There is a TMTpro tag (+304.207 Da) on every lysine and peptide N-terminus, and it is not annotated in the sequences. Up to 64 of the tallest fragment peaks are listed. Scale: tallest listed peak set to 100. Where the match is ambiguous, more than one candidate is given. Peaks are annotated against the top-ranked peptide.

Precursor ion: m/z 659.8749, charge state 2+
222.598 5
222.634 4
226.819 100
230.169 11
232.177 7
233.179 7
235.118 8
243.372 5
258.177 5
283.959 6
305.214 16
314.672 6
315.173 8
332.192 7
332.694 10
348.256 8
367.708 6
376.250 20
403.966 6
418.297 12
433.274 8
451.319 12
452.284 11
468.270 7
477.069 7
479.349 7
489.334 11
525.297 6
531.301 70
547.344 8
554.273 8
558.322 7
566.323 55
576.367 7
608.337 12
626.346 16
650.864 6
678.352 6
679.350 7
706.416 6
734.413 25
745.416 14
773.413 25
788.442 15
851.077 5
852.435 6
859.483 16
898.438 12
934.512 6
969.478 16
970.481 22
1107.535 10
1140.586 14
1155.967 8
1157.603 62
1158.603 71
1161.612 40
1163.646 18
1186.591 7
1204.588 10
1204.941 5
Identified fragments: y4 at 531.301, b1 +A at 376.250, b2 +L at 489.334, b3 +S at 576.367, b5 +PD at 788.442, b6 +A at 859.483, a1 at 348.256, p-H2O²⁺ at 650.864, intact tag at 305.214
Candidate sequences:
1. ALSPDAWVR [probable]
Elemental formula: C54[13C]7H96N14[15N]2O16; Monoisotopic mass: 1317.7366 Da; Bond coverage: 5 of 8; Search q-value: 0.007; Observed mass: 1317.735 Da
Probable co-eluting peptide: YGTFPHAGYGLGFER (3+, m/z 659.34): b2 at 525.297, b3 at 626.346, y6 at 678.352, b4 at 773.413, y8 at 898.438, y9 at 969.478

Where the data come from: The sample was taken from Bdellovibrio bacteriovorus HD100. Recorded for this sample: strain: HD100 and K-12 MG1655; material: cell pellet; genotype: wild type; medium: Ca/HEPES buffer. Digested with trypsin. Which instrument? Orbitrap Fusion Lumos.